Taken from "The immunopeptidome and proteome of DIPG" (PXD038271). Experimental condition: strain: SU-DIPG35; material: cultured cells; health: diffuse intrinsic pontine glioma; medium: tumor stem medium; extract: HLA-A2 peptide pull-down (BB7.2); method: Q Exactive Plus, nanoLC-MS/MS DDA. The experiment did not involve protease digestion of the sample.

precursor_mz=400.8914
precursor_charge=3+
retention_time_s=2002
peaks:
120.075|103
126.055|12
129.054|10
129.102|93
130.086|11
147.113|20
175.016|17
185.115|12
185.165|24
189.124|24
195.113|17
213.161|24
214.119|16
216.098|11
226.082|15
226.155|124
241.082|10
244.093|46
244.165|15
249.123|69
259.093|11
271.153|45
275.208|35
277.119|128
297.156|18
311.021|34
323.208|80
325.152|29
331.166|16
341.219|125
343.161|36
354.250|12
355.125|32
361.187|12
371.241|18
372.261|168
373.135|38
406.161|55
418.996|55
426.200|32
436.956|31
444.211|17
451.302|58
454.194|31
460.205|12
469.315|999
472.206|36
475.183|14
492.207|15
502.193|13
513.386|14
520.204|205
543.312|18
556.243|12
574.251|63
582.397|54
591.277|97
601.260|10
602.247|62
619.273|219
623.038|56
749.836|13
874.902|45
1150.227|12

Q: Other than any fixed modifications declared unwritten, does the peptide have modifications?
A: Nope.

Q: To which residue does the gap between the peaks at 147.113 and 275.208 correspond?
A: The interval measures 128.095 and matches lysine (K), residue mass 128.095.

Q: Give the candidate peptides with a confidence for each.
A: FEENVLPPKK
Estimated probability: 99%
Alternatives: nothing close

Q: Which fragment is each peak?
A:
- 129.10: y1-H2O
- 130.09: y1-NH3
- 147.11: y1
- 185.17: internal VL-CO
- 195.11: internal PP
- 213.16: internal VL
- 214.12: internal NV
- 216.10: internal EN-CO
- 226.08: internal EN-H2O
- 226.16: internal PK
- 241.08: internal EE-H2O
- 244.09: internal EN
- 249.12: a2
- 259.09: internal EE
- 275.21: y2
- 277.12: b2
- 323.21: internal PPK
- 325.15: internal ENV-H2O
- 343.16: internal ENV
- 354.25: y3-H2O
- 355.13: internal EEN-H2O
- 372.26: y3
- 373.14: internal EEN
- 406.16: b3
- 451.30: y4-H2O
- 469.32: y4
- 472.21: internal EENV
- 492.21: a4
- 502.19: b4-H2O
- 520.20: b4
- 582.40: y5
- 591.28: a5
- 601.26: b5-H2O
- 602.25: b5-NH3
- 619.27: b5

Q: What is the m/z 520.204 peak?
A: Identity of m/z 520.204: b4 - the first 4 residues (FEEN), charge 1+.

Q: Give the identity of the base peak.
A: Ion y4 is the peak at m/z 469.315: the last 4 residues (PPKK), charge 1+.

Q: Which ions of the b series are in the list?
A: b2, b3, b4 and b5.